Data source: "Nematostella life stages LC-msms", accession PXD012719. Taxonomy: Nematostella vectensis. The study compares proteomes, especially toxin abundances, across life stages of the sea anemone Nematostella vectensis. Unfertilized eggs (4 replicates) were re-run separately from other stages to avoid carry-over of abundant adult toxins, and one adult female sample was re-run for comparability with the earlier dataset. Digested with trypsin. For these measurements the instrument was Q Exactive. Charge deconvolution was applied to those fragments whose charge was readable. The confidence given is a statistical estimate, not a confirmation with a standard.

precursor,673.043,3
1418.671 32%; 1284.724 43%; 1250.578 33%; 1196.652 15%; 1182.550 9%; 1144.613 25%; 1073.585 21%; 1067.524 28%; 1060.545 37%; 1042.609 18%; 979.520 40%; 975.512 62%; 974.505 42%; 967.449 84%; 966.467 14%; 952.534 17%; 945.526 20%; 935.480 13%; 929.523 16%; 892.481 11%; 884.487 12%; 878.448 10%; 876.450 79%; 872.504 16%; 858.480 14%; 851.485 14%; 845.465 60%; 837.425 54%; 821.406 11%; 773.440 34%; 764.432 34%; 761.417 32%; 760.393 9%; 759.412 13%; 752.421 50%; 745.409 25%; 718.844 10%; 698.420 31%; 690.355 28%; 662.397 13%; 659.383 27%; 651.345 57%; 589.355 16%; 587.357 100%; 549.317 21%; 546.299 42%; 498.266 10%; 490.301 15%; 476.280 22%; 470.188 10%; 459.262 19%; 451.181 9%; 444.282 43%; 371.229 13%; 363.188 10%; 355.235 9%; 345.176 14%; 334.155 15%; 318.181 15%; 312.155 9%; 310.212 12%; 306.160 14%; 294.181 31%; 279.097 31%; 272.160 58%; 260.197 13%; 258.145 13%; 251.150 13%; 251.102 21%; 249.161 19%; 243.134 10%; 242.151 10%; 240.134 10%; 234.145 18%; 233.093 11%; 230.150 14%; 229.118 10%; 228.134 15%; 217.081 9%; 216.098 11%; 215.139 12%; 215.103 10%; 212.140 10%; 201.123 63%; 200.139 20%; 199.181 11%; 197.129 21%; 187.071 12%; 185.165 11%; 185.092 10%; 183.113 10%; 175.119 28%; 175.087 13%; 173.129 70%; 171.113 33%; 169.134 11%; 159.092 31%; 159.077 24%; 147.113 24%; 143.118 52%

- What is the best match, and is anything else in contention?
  {"AVFWTKPVIVDSSPPVFK": 0.99}

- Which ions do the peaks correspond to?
  * 147.113 = y1
* 294.181 = y2
* 197.129 = y3++
* 490.301 = y4
* 587.357 = y5
* 761.417 = y7
* 876.450 = y8
* 975.512 = y9
* 1284.724 = y12
* 171.113 = b2
* 318.181 = b3
* 929.523 = b8
* 1042.609 = b9
* 143.118 = a2
* 310.212 = int(PVI)
* 159.092 = immonium W

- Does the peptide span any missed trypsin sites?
  The peptide contains none.

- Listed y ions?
  y1, y2, y3, y4, y5, y7, y8, y9 and y12.

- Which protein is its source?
  Fibronectin type-III domain-containing protein (NEMVEDRAFT_v1g242265, A7S1W3), residues 3634 to 3651.